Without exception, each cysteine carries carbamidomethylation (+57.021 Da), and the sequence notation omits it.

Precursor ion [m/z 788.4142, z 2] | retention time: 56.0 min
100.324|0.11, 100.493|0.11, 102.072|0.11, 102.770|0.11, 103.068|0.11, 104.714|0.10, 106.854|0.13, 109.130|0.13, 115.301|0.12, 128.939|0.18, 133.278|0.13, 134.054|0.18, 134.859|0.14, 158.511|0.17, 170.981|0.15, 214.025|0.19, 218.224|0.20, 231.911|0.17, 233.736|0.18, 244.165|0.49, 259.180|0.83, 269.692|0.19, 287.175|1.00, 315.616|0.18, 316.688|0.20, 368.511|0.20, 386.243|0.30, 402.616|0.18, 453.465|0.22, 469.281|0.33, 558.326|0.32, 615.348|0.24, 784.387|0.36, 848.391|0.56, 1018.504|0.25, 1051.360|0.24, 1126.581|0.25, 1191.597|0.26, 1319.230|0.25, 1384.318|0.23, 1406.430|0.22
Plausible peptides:
- (+26.02)-LFVTAGLGGM(+15.99)SGAQPK - 40%
- another sequence or form - 60%
Observed mass: 1574.814 Da
Peak assignments: 287.175 (b2); 259.180 (a2); 848.391 (y9); 244.165 (y2); 469.281 (b4-H2O); 558.326 (b5); 386.243 (b3); 1126.581 (y13-CH4SO); 1018.504 (y11); 615.348 (b6)

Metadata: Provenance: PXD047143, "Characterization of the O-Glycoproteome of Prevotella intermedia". Derived from Prevotella intermedia ATCC 25611 = DSM 20706. Experimental condition: strain: ATCC 25611. The digesting enzyme was trypsin. The instrument was Orbitrap Fusion Lumos.